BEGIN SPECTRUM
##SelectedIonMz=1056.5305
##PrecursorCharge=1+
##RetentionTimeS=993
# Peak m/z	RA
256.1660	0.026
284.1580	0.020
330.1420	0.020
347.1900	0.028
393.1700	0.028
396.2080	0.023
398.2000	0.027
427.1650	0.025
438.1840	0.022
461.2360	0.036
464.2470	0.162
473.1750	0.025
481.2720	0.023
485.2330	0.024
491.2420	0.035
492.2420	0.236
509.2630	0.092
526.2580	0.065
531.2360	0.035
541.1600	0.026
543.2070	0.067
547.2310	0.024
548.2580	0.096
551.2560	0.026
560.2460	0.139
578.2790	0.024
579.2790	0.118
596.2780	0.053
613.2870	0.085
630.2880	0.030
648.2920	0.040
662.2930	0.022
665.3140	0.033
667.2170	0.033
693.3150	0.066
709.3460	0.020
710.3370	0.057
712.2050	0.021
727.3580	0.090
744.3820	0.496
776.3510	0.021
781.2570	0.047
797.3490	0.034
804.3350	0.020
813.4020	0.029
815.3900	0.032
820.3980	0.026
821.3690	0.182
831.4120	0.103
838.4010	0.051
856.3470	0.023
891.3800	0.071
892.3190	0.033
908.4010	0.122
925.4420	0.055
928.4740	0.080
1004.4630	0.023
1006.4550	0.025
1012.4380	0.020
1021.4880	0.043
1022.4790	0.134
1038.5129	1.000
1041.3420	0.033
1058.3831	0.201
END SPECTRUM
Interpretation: QPSPVSNQSL 0.99
Modified residues: none; Elemental formula: C44H73N13O17; Calculated mass: 1055.5247 Da; Mass error: -1.4 ppm; Intensity explained: 69%; Bonds covered: 8 of 9; From protein: AN1-type zinc finger protein 6 (ZFAND6, Q6FIF0); Taxon: Homo sapiens; Precursor neutral mass: 1055.523 Da
Ion assignments: 1038.5129 -> prec-H2O; 744.3820 -> y7; 492.2420 -> b5-NH3; 821.3690 -> b8-NH3; 908.4010 -> b9-NH3; 579.2790 -> b6-NH3; 831.4120 -> y8; 548.2580 -> y5; 509.2630 -> b5; 727.3580 -> y7-NH3; 613.2870 -> PVSNQS internal; 928.4740 -> y9; 693.3150 -> b7-NH3; 526.2580 -> PVSNQ internal; 710.3370 -> b7; 925.4420 -> b9; 596.2780 -> b6; 838.4010 -> b8; 461.2360 -> y4; 491.2420 -> b5-H2O; 531.2360 -> y5-NH3; 630.2880 -> y6-NH3; 813.4020 -> y8-H2O; 347.1900 -> y3; 398.2000 -> PVSN internal; 820.3980 -> b8-H2O; 578.2790 -> b6-H2O; 481.2720 -> a5; 330.1420 -> SNQ internal; 284.1580 -> SPV internal

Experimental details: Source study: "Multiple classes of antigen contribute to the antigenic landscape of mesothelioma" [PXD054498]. Sample source (organism): Homo sapiens. Sample details: material: pleural effusion cells; clinical group: epithelioid malignant pleural mesothelioma; extract: HLA class I peptides (W6/32 immunoprecipitation). No protease was added before measurement. The mass spectrometer used for acquisition was Bruker Daltonics timsTOF series.